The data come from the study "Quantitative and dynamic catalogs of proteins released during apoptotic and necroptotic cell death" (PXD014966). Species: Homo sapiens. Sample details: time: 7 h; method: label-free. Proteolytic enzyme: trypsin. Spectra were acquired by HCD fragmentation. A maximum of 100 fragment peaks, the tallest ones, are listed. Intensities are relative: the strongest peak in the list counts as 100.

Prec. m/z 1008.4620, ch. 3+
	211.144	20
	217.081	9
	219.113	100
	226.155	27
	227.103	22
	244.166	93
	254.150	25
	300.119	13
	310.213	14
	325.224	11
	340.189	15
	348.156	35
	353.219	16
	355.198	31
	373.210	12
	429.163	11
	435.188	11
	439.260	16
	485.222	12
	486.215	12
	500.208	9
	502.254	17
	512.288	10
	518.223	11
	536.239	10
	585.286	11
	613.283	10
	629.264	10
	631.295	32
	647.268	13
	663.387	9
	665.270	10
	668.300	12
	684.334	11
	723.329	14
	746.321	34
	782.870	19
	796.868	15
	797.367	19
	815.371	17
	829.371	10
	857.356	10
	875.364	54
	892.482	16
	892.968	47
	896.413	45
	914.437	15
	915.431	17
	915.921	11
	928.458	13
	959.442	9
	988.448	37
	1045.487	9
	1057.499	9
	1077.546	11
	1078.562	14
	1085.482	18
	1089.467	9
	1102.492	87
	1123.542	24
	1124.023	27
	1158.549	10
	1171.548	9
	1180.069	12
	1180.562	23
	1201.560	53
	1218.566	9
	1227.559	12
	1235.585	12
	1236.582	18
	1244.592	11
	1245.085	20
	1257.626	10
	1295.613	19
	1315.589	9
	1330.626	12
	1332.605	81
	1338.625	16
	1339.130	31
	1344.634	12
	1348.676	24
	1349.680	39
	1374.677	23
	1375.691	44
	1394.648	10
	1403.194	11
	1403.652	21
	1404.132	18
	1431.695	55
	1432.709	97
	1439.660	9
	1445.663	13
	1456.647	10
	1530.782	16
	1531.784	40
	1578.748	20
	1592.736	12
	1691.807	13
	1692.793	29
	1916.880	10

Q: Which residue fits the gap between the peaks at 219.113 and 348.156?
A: Subtraction gives 129.043, which matches the residue mass of glutamate (E) (129.043).

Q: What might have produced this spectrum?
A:
  FAESTEISELSHNFVMVNLEDEEEPK 99%

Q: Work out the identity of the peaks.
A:
217.08: internal ES
219.11: b2
226.16: y2-H2O
227.10: internal EP
244.17: y2
348.16: b3
355.20: y3-H2O
373.21: y3
435.19: b4
485.22: y4-NH3
486.22: y8-NH3++
502.25: y4
518.22: b5-H2O
536.24: b5
613.28: y5-H2O
631.30: y5
647.27: b6-H2O
665.27: b6
723.33: b13++
746.32: y6
796.87: b14++
797.37: b14++ isotope
857.36: y7-H2O
875.36: y7
915.43: y15++
959.44: y25+++
988.45: y8
1085.48: y9-NH3
1102.49: y9
1171.55: y20-NH3++
1180.07: y20++
1180.56: y20++ isotope
1201.56: y10
1235.59: y21-H2O++
1244.59: y21++
1245.09: y21++ isotope
1315.59: y11-NH3
1332.61: y11
1338.63: y23++
1339.13: y23++ isotope
1394.65: y24-NH3++
1431.70: y12
1445.66: b13
1578.75: y13
1592.74: b14
1691.81: b15
1692.79: y14
1916.88: y16
Likely co-fragmented peptide: YASIC[Carbamidomethyl]QQNGIVPIVEPEILPDGDHDLK [z=3] - y4 512.29, y6 684.33, y8 896.41, y12 1348.68